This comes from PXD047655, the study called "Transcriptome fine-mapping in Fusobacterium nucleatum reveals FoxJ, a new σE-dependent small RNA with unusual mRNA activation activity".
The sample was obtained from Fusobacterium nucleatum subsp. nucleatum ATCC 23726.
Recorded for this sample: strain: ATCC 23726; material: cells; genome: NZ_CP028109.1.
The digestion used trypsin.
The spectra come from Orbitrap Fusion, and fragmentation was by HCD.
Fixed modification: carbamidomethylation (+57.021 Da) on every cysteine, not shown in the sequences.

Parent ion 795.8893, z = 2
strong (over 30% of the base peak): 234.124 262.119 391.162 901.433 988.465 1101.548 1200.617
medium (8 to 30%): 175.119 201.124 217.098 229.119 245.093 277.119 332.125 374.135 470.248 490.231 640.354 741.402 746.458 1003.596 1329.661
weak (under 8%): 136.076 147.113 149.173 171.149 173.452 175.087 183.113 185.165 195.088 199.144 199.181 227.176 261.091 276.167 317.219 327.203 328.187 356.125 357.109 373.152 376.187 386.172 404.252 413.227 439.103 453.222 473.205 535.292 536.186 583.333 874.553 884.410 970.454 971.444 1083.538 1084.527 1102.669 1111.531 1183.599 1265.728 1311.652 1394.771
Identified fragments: 175.119: y1, 183.113: internal-LS-H2O, 195.088: internal-GH, 201.124: internal-LS, 229.119: internal-EV, 234.124: a2, 245.093: b2-NH3, 262.119: b2, 276.167: y2, 277.119: internal-FE, 373.152: b3-H2O, 374.135: b3-NH3, 376.187: internal-FEV, 391.162: b3, 413.227: y3, 453.222: y4-NH3, 470.248: y4, 473.205: b4-NH3, 490.231: b4, 583.333: y5, 640.354: y6, 741.402: y7, 884.410: y8-NH3, 901.433: y8, 970.454: y9-H2O, 971.444: y9-NH3, 988.465: y9, 1083.538: y10-H2O, 1084.527: y10-NH3, 1101.548: y10, 1183.599: y11-NH3, 1200.617: y11, 1311.652: y12-H2O, 1329.661: y12
Peptide call: NFEVLSCTGIGHTR (high)
Modified residues: only the fixed ones
Calculated mass: 1589.7620 Da
Precursor error: +1.3 ppm
Intensity explained: 80%
Protein: Glutamine--fructose-6-phosphate aminotransferase [isomerizing] (glmS, Q8RG65)
Location: 61-74
Protein's organism: Fusobacterium nucleatum
Order not shown by the fragments: N1-F2